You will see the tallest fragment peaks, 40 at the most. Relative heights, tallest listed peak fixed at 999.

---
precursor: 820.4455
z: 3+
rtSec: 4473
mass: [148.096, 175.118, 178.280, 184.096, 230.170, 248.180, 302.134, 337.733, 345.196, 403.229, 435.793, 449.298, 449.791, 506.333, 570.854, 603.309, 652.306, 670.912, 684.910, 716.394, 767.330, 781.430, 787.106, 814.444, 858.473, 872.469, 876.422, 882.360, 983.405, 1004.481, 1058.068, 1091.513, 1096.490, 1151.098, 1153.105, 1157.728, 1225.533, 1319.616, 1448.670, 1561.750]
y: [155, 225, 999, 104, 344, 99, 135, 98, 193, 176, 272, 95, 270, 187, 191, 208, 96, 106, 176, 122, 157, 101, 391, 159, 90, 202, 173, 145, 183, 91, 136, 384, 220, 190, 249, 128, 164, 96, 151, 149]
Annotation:
y1 +R	175.118
y3 +VE	403.229
y5 +AE	603.309
y6 +L	716.394
y7 +C(cam)	876.422
y8 +Q	1004.481
y9 +S	1091.513
y10 +K(succ)	1319.616
y11 +E	1448.670
y12 +L	1561.750
y15++ +K(tmt)PV	1058.068
b1 +(tmt)-D	345.196
b4++ +K(tmt)PV	449.791
b5++ +L	506.333
b6++ +E	570.854
b7++ +K(succ)	684.910
b10++ +SQC(cam)	872.469
precursor-H2O+++	814.444
tag ion	230.170
First choice: (tmt)-DK(tmt)PVLEK(succ)SQC(cam)LAEVER (90%)
Mods: a TMT 6/10/11-plex tag on the N-terminus, a TMT 6/10/11-plex tag on K2, succinylation on K7 and carbamidomethylation on C10 | Chemical formula: C100[13C]8H181N25[15N]2O35S | Theoretical neutral mass: 2458.3143 Da | Precursor error: +0.1 ppm | Explained intensity: 47% | Bonds covered: 11 of 15 | Protein match: Albumin (ALB, P49822) | Observed mass: 2458.315 Da

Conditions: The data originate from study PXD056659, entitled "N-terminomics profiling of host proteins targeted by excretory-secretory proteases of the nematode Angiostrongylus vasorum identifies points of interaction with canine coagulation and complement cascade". The study's record names Canis lupus familiaris and Angiostrongylus vasorum. The sample: material: plasma (citrate); health: healthy; tmt channels: Angiostrongylus vasorum ESP-treated and PBS control, 5 dogs each; extract: post-polymer N-terminal peptides (TAILS). The peptides result from digestion with trypsin. Fragmentation: HCD; instrument: Orbitrap Fusion Lumos.